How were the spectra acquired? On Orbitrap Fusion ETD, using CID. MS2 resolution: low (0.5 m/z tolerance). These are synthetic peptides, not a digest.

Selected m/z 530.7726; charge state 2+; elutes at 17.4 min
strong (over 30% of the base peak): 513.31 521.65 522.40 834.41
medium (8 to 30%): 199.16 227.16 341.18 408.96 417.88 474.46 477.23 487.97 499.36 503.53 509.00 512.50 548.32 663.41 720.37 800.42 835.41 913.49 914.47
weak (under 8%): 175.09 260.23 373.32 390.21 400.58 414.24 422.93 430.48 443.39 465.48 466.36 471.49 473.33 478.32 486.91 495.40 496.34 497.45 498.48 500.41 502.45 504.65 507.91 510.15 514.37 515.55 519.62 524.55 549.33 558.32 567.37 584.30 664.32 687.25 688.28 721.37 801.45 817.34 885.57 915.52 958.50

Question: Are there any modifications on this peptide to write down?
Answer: Nope.

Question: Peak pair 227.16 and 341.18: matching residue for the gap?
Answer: The residue matching the gap of 114.02 is asparagine (N), residue mass 114.04.

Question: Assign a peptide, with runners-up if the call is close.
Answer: LLNGDASTNR, 0.99

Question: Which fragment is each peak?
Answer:
mz,ion
175.09,y(1)
390.21,y(3)
477.23,y(4)
548.32,y(5)
663.41,y(6)
720.37,y(7)
834.41,y(8)
417.88,y(8)++
474.46,y(9)++
227.16,b(2)
341.18,b(3)
513.31,b(5)
584.30,b(6)
817.34,y(8)-NH3
408.96,y(8)-H2O++
496.34,b(5)-NH3
567.37,b(6)-NH3
199.16,a(2)
521.65,parent-H2O++
478.32,y(4) M+1
514.37,b(5) M+1
549.33,y(5) M+1
664.32,y(6) M+1
721.37,y(7) M+1
835.41,y(8) M+1

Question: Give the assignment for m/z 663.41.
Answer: Assignment for m/z 663.41: y(6), i.e. the last 6 residues (DASTNR), charge 1+.